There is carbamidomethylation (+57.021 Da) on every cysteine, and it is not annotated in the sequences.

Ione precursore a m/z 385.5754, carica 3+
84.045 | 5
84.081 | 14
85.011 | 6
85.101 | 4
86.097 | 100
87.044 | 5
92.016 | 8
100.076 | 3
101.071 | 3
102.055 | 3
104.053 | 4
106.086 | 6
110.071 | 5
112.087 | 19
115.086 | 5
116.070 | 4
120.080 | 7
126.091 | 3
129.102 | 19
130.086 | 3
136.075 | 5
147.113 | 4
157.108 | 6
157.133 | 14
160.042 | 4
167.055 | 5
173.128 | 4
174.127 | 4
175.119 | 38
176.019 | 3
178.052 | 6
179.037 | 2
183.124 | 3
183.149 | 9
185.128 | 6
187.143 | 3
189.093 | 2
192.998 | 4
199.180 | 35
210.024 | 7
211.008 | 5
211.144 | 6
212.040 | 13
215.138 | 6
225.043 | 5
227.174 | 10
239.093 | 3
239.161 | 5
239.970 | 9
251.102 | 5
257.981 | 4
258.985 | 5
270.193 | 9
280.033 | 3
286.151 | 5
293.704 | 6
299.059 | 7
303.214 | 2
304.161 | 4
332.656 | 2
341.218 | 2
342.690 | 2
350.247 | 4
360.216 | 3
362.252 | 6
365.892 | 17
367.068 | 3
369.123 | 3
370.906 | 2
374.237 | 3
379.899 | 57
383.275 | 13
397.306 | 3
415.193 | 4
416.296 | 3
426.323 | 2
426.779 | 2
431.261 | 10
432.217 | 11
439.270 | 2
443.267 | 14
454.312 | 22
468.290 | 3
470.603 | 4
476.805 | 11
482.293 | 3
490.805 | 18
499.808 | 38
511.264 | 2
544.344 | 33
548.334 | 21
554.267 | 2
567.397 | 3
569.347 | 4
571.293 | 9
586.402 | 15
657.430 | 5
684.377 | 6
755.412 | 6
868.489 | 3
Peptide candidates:
#1 RLIALRQER	99%
Mods: none; Elemental formula: C49H91N19O13; Monoisotopic mass: 1153.7044 Da; Mass error: -0.0 ppm; Matched intensity: 53%; Cleavages seen: 8 of 8; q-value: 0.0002
Matched peaks: 84.045 E-H2O immonium | 86.097 L/I immonium | 101.071 Q immonium | 102.055 E immonium | 112.087 R-NH3 immonium | 157.108 y1-H2O | 157.133 int(IA-CO) | 175.119 y1 | 185.128 int(IA) | 199.180 int(LI-CO) | 227.174 int(LI) | 270.193 b2 | 286.151 y2-H2O | 304.161 y2 | 342.690 y5-NH3²⁺ | 362.252 b6²⁺ | 379.899 p-NH3³⁺ | 383.275 b3 | 415.193 y3-NH3 | 432.217 y3 | 443.267 y7²⁺ | 454.312 b4 | 482.293 b8-NH3²⁺ | 490.805 b8²⁺ | 499.808 y8²⁺ | 567.397 b5 | 571.293 y4-NH3 | 684.377 y5-NH3 | 755.412 y6-NH3

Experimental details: The study covers Homo sapiens and Mus musculus. Enzymatic digestion was performed using trypsin. Acquired on Q Exactive.